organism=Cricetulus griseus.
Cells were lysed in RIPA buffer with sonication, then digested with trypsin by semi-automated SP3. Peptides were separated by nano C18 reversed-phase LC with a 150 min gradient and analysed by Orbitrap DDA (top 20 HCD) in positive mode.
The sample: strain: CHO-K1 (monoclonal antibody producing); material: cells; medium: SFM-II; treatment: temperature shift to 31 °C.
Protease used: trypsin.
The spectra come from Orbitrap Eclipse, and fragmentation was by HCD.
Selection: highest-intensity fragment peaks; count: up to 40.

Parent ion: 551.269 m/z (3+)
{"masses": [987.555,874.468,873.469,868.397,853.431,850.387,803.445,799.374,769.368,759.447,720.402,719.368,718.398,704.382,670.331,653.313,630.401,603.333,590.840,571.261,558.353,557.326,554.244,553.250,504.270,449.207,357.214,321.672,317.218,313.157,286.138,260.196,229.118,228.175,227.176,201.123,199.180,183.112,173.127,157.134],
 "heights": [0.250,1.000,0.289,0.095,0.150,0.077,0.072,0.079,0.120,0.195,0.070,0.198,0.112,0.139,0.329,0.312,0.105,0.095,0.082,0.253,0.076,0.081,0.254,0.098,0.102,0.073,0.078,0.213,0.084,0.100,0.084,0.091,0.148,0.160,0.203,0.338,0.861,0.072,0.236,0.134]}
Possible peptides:
1. FAHTNVESLVKEYD (prob. 90%)
Mods: none | Theoretical neutral mass: 1650.7890 Da | Share of listed intensity explained: 23% | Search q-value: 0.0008 | Measured neutral mass: 1650.785 Da | Residues the ladder does not order: F1-N5, S8-L9, K11-D14
Fragment ions: 670.331 b6, 653.313 y5, 554.244 y4, 571.261 b5, 853.431 y7, 553.250 b5-H2O, 868.397 b8-H2O, 286.138 b5^2, 799.374 b7, 357.214 int(VKE)